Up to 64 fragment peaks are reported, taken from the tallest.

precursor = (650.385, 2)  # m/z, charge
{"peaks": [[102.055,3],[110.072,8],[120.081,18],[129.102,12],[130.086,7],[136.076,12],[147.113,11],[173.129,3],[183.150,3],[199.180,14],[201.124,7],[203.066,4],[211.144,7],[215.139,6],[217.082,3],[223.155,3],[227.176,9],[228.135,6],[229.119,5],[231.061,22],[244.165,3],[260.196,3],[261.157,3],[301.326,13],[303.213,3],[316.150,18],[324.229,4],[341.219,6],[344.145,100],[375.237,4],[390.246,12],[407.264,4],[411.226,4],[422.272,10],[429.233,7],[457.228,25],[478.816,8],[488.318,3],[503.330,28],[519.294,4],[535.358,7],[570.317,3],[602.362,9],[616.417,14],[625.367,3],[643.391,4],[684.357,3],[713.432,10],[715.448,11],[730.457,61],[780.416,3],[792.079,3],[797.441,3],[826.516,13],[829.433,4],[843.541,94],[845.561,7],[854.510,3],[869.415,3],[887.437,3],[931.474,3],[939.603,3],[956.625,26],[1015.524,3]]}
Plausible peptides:
1) DDLILNIISRK | almost certain
Elemental formula: C57H102N16O18
Bonds covered: 9 of 10
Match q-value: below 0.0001
Explained peaks: y(1)-H2O+ at 129.102, y(1)-NH3+ at 130.086, y(1)+ at 147.113, int IS-CO at 173.129, int LI-CO at 199.180, int IS at 201.124, a(2)+ at 203.066, int LI at 227.176, int LN at 228.135, int DL at 229.119, b(2)+ at 231.061, y(2)+ at 303.213, a(3)+ at 316.150, int ILN at 341.219, b(3)+ at 344.145, y(3)+ at 390.246, y(7)++ at 422.272, a(4)+ at 429.233, b(4)+ at 457.228, y(8)++ at 478.816, y(4)+ at 503.330, y(9)++ at 535.358, b(5)+ at 570.317, y(5)+ at 616.417, b(6)+ at 684.357, y(6)-NH3+ at 713.432, y(6)+ at 730.457, b(7)-NH3+ at 780.416, b(7)+ at 797.441, y(7)-NH3+ at 826.516, y(7)+ at 843.541, y(8)-NH3+ at 939.603, y(8)+ at 956.625

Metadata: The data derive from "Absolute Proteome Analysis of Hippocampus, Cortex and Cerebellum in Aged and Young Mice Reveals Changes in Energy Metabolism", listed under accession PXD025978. The sample comes from Mus musculus. Brain regions lysed in SDS; MED FASP digestion with LysC then trypsin without cysteine alkylation; LC-MS/MS on Q Exactive HF; MaxQuant analysis with total protein approach quantification. Conditions of this sample: strain: C57BL/10J; extract: SDS lysate, MED FASP LysC and trypsin digest. The enzyme used for digestion was trypsin. Acquisition: HCD on Q Exactive HF.